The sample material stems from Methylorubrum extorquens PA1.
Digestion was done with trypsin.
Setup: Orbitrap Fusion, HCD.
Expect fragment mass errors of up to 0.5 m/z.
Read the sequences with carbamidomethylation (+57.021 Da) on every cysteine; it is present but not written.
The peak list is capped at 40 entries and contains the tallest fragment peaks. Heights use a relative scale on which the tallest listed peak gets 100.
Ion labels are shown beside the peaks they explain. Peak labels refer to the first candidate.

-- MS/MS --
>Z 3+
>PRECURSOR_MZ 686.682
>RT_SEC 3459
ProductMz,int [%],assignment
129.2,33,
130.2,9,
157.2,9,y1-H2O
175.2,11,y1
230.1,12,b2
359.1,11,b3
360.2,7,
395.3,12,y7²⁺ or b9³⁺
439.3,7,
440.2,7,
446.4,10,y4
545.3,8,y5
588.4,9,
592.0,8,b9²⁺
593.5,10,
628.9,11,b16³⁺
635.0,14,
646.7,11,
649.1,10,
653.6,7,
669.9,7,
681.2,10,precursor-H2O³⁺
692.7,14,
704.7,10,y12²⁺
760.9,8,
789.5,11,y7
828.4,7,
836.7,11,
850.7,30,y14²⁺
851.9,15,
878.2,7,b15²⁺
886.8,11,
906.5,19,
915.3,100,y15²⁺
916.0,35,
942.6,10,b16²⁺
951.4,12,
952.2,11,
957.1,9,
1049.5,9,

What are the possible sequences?
TKEYEDRFLSPFVAAER
Estimated probability: 99%

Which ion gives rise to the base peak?
It is y15²⁺ at m/z 915.3: the last 15 residues (EYEDRFLSPFVAAER), charge 2+.

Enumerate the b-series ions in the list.
b2, b3, b9, b15 and b16.

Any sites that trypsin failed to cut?
Number missed: 2, directly after K2 and R7.

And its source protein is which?
Propionyl-CoA carboxylase beta chain (BK022_03445, A0A1S1P9U8), residues 454 to 470.